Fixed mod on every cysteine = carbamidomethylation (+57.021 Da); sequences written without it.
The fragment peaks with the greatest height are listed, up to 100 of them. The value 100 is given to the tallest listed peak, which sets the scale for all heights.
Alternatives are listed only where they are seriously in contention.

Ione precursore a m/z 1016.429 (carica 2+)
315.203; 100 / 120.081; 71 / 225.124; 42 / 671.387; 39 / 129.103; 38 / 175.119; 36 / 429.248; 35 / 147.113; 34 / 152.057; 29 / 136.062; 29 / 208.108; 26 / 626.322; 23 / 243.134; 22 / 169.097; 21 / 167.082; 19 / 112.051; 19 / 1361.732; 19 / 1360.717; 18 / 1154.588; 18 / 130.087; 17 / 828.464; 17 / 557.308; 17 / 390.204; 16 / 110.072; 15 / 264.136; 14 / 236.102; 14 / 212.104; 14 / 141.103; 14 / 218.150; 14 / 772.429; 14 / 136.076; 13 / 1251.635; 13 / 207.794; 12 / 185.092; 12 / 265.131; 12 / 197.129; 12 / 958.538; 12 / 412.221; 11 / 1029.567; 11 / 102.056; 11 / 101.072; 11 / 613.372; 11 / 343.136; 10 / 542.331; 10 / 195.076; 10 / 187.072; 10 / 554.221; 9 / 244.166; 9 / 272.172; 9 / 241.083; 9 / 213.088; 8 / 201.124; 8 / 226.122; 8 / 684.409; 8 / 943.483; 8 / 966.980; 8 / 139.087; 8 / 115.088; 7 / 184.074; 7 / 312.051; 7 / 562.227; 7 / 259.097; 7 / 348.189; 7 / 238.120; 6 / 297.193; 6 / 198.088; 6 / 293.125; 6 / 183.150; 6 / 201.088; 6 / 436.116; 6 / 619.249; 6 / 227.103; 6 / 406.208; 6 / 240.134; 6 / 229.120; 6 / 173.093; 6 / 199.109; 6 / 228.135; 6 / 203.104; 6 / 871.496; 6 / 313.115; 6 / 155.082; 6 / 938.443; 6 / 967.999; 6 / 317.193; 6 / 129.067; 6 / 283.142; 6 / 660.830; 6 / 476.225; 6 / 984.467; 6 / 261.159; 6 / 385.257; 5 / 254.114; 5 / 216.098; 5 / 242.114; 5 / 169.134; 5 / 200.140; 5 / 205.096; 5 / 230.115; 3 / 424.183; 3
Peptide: [+42.0106]-SLFGS[+79.9663]S[+79.9663]PPNDGSAALNPAK (prob. 0.99)
Modified residues: acetylation on the N-terminus, phosphorylation on S5 and phosphorylation on S6
Molecular formula: C81H128N22O35P2
Calculated mass: 2030.8388 Da
Share of listed intensity explained: 44%
Cleavages seen: 13 of 18
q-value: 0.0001
Protein: Sorting nexin mvp1 (vsp-1, Q7SB97)
Position in protein: 2-20
Residues the ladder does not order: S1-L2, G4-S6, P8-N9, G11-S12
Matched peaks:
* 102.056 = a1
* 120.081 = imm(F)
* 129.103 = y1-H2O
* 130.087 = y1-NH3
* 147.113 = y1
* 198.088 = int GSA-H2O
* 200.140 = y2-H2O
* 201.124 = y2-NH3
* 212.104 = int SAA-H2O
* 216.098 = int GSA
* 218.150 = y2
* 225.124 = b2-H2O
* 230.115 = int SAA
* 243.134 = b2
* 283.142 = int NPA
* 297.193 = y3-H2O
* 315.203 = y3
* 390.204 = b3
* 412.221 = y4-NH3
* 424.183 = int PPND
* 429.248 = y4
* 542.331 = y5
* 613.372 = y6
* 626.322 = y13(2+)
* 660.830 = y14-H3PO4(2+)
* 684.409 = y7
* 828.464 = y9
* 943.483 = y10
* 1154.588 = y12
* 1251.635 = y13

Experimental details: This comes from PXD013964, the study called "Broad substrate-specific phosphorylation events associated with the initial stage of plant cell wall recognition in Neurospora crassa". The sample analysed here came from Neurospora crassa. Conditions of this sample: strain: FGSC 2489; genotype: wild type; medium: Vogel's salts, pre-grown on 2% sucrose; treatment: D-xylose; dose: 2 mM; time: 2 minute; extract: IMAC phosphopeptide enrichment. Digestion: trypsin. Instrument = Q Exactive.